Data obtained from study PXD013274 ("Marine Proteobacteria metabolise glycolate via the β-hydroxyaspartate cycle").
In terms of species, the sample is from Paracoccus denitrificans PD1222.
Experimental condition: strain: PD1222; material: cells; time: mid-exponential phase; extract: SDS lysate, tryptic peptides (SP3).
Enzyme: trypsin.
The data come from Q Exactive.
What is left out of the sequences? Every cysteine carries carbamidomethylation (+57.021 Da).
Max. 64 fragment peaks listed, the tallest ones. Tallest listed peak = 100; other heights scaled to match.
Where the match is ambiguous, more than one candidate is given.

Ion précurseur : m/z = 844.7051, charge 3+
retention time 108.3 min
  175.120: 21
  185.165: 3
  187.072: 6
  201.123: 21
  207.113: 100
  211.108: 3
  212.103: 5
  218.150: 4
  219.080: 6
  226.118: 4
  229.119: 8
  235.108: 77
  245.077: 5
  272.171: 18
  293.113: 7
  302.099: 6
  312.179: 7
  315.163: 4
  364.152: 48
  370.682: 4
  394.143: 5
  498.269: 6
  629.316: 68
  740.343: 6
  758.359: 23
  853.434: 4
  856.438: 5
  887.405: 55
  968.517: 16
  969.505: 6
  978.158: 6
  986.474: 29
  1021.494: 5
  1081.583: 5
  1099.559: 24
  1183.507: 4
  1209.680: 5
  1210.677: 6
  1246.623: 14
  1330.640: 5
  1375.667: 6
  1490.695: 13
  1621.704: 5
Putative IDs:
  AYEVGEDFMDEFLVEEPGYHR - confident
Modifications: none; Chemical formula: C114H158N26O38S; Monoisotopic mass: 2531.0951 Da; Mass error: -0.6 ppm; Intensity explained: 83%; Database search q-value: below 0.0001; Protein: Purine nucleoside phosphorylase (Pden_2211, A1B459); Location: 168-188; Species: Paracoccus denitrificans; Precursor neutral mass: 2531.093 Da
Ion assignments:
  175.120: 21 [y_1]
  185.165: 3 [unassigned]
  187.072: 6 [internal-GE]
  201.123: 21 [internal-EV-CO]
  207.113: 100 [a_2]
  211.108: 3 [internal-EV-H2O]
  212.103: 5 [unassigned]
  218.150: 4 [unassigned]
  219.080: 6 [unassigned]
  226.118: 4 [unassigned]
  229.119: 8 [internal-EV]
  235.108: 77 [b_2]
  245.077: 5 [internal-ED]
  272.171: 18 [unassigned]
  293.113: 7 [internal-YE]
  302.099: 6 [internal-GED]
  312.179: 7 [y_2]
  315.163: 4 [y_5^2]
  364.152: 48 [b_3]
  370.682: 4 [y_6-H2O^2]
  394.143: 5 [internal-DFM]
  498.269: 6 [unassigned]
  629.316: 68 [y_5]
  740.343: 6 [y_6-H2O]
  758.359: 23 [y_6]
  853.434: 4 [unassigned]
  856.438: 5 [unassigned]
  887.405: 55 [y_7]
  968.517: 16 [unassigned]
  969.505: 6 [unassigned]
  978.158: 6 [unassigned]
  986.474: 29 [y_8]
  1021.494: 5 [unassigned]
  1081.583: 5 [unassigned]
  1099.559: 24 [y_9]
  1183.507: 4 [unassigned]
  1209.680: 5 [unassigned]
  1210.677: 6 [unassigned]
  1246.623: 14 [y_10]
  1330.640: 5 [unassigned]
  1375.667: 6 [y_11]
  1490.695: 13 [y_12]
  1621.704: 5 [unassigned]